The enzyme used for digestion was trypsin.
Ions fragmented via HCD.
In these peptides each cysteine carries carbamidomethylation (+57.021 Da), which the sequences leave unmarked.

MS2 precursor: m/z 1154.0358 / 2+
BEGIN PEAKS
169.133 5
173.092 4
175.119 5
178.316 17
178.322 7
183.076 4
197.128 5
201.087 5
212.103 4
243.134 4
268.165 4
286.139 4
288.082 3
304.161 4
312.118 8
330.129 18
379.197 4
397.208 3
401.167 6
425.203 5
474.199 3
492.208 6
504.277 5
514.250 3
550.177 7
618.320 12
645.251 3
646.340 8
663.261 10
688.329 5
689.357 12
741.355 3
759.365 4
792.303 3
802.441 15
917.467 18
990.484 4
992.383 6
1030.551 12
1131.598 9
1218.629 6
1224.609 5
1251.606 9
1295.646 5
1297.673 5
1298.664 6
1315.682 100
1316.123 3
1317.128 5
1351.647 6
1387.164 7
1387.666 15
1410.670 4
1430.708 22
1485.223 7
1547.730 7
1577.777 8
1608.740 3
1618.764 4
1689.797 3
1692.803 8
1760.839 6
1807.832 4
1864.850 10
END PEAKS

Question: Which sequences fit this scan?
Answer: EAELGDDFDPSTLDLANSIER - near certain, 99%

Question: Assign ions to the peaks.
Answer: a2 = 173.092; y1 = 175.119; b2-18 = 183.076; b2 = 201.087; EL internal = 243.134; LGD internal = 286.139; GDD internal = 288.082; y2 = 304.161; b3-18 = 312.118; b3 = 330.129; LGDD internal = 401.167; b4-18 = 425.203; y4 = 504.277; PSTLD internal = 514.250; y5 = 618.320; y6 = 689.357; y7 = 802.441; y8 = 917.467; b9 = 992.383; y9 = 1030.551; y10 = 1131.598; y11 = 1218.629; y12-18 = 1297.673; y12-17 = 1298.664; y12 = 1315.682; y13 = 1430.708; y14 = 1577.777; y15 = 1692.803; y16 = 1807.832; y17 = 1864.850

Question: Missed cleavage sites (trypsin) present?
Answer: Missed sites: 0.

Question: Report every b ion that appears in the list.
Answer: b2, b3 and b9.

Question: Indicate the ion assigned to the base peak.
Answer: m/z 1315.682 is assigned as y12, that is, the last 12 residues (PSTLDLANSIER), charge 1+.